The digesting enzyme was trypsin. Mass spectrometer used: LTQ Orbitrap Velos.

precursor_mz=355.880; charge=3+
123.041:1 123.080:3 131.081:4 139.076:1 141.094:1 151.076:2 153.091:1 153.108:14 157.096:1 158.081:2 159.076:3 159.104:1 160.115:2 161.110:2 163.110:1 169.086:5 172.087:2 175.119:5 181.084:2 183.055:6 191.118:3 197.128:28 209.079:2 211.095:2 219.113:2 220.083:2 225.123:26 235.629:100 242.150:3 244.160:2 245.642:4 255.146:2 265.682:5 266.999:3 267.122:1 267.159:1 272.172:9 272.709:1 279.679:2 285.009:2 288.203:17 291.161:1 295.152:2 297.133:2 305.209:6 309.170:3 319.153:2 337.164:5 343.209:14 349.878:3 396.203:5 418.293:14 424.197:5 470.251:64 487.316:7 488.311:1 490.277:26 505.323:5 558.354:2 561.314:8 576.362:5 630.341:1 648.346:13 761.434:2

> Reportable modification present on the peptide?
Yes, as follows: an iTRAQ 8-plex tag on the N-terminus.

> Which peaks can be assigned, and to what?
y1	175.12
y2	272.17
y3	343.21
y4	490.28
y4²⁺	245.64
y5	561.31
y6	648.35
b1	418.29
b2	505.32
b3	576.36
y2-NH3	255.15
y6-H2O	630.34
b2-H2O	487.32
b3-H2O	558.35
parent-H2O³⁺	349.88

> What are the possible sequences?
- (itraq8)-LSAFAPR, very likely

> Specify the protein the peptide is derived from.
Aminotransferase class I/classII large domain-containing protein (PHATRDRAFT_22909, B7G959), residues 422 to 428.

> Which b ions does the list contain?
b1, b2 and b3.